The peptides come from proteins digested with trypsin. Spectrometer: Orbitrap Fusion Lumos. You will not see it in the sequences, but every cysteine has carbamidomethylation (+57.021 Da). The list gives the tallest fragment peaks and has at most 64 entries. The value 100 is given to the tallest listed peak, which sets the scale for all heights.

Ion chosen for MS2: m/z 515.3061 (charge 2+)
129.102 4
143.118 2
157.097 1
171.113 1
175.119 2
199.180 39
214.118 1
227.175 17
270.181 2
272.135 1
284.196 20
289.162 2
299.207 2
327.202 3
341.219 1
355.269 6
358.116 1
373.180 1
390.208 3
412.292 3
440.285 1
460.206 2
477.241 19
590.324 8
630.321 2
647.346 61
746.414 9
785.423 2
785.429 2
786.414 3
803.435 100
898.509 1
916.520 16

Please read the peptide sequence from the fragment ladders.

A neutral mass of 1028.598 Da follows from the precursor at m/z 515.3061 with charge 2+.

y ladder (C-terminus first), start = water + proton (19.018):
y1 175.119: +156.101 = R
y? 289.162: +114.043 = possibly N, or G + G
y? 390.208: +101.046 = T
y? 477.241: +87.033 = S
y? 590.324: +113.083 = L/I
y? 647.346: +57.022 = G
y? 746.414: +99.068 = V
y? 803.435: +57.021 = G
y? 916.520: +113.085 = L/I
Gap from the last y ion to MH+: 113.08 = L/I

b ions in order from the N-terminus, measured from a proton (1.007):
b2 227.175: +226.168 = possibly L/I + L/I
b3 284.196: +57.021 = G
b? 440.285: +156.089 = a mass that would fit R, or G + V

Reading, N- to C-terminus: LLGVGLST[114.043]R (unresolved stretches are given as masses). L = Leu or Ile.

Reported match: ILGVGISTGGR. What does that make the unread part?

GG accounts for the 114.043 gap (calc. 114.043).
Peptide mass: 1028.598 Da (calculated).

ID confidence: 99%
Matched peaks: y_1 +R at 175.119; y_3 +GG at 289.162; y_4 +T at 390.208; y_5 +S at 477.241; y_6 +I at 590.324; y_7 +G at 647.346; y_8 +V at 746.414; y_9 +G at 803.435; y_10 +L at 916.520; b_2 +IL at 227.175; b_3 +G at 284.196; b_5 +VG at 440.285; y_3-17 at 272.135; y_4-17 at 373.180; y_7-17 at 630.321; y_9-18 at 785.429; y_9-17 at 786.414; y_10-18 at 898.509; a_2 at 199.180; a_5 at 412.292; internal GV-28 at 129.102; internal LG-28 at 143.118; internal GV at 157.097; internal LG at 171.113; internal GVG at 214.118; internal LGV at 270.181; internal LGVG at 327.202